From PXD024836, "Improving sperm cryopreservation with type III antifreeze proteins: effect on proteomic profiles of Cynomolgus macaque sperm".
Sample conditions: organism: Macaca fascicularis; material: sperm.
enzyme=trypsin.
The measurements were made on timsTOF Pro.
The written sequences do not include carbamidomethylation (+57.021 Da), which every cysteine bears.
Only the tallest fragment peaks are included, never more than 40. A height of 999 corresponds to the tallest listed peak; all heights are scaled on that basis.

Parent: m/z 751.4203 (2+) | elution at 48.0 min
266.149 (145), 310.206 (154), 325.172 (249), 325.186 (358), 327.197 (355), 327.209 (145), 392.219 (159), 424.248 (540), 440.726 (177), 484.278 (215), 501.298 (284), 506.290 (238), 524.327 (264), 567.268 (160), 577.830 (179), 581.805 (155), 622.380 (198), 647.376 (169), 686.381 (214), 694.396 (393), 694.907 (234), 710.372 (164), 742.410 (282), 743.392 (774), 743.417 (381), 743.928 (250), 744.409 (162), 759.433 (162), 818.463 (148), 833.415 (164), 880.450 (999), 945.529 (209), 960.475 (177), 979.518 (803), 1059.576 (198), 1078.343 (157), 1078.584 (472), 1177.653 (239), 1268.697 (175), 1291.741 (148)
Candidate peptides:
  NPIVVVHGGGAGPISK 99%
Modified residues: none
Calculated mass: 1500.8413 Da
Precursor error: -10.1 ppm
Intensity explained: 60%
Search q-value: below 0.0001
Observed mass: 1500.826 Da
Interpreted peaks: 310.21 is internal PIV, 325.19 is b3, 424.25 is b4, 440.73 is y10^2, 484.28 is y5-NH3, 501.30 is y5, 506.29 is b5-NH3, 622.38 is b6, 686.38 is y8, 694.40 is y15^2, 742.41 is prec-H2O^2, 743.39 is y9, 759.43 is b7, 880.45 is y10, 979.52 is y11, 1078.58 is y12, 1177.65 is y13, 1268.70 is b14